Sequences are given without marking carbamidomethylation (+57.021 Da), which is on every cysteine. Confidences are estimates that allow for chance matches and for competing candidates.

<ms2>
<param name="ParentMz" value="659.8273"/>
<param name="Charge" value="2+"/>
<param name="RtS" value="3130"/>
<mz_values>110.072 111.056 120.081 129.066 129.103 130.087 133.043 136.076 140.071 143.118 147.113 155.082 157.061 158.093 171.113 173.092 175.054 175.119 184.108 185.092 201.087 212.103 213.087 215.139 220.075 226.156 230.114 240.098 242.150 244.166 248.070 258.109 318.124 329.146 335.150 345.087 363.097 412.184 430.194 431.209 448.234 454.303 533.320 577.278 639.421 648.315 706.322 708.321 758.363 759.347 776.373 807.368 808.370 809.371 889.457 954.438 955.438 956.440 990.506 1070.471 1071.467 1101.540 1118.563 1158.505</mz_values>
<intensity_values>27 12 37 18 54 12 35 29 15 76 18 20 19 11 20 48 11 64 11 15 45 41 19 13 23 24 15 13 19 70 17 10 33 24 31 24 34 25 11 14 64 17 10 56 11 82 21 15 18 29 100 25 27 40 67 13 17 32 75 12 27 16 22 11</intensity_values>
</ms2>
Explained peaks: {"immonium C(cam)": 133.04, "y1-NH3": 158.09, "a2": 173.09, "y1": 175.12, "b2": 201.09, "internal-QT-H2O": 212.10, "internal-TL": 215.14, "internal-QT": 230.11, "internal-EQ-H2O": 240.10, "internal-LQ": 242.15, "internal-EQ": 258.11, "y2-NH3": 318.12, "b3": 329.15, "y2": 335.15, "b4-H2O": 412.18, "b4": 430.19, "y3-NH3": 431.21, "y3": 448.23, "y4": 577.28, "y5": 648.32, "y6-H2O": 758.36, "y6-NH3": 759.35, "y6": 776.37, "y7": 889.46, "y8": 990.51, "y9-NH3": 1101.54, "y9": 1118.56}
Leading candidate: AEQTLQAELCR
Reliability: confident, 99%
Formula: C53H91N17O20S | Calculated monoisotopic mass: 1317.6347 Da | Mass error: +4.1 ppm | Intensity explained: 53% | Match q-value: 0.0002 | Species: Mus musculus

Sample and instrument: Biological source: Mus musculus. The sample: strain: C57BL/6J; material: isolated lung alveolar type 2 cells; genotype: wild type (WT/CreERT). Proteolysis: trypsin. The fragmentation method was HCD, and the measurements were made on Q Exactive HF.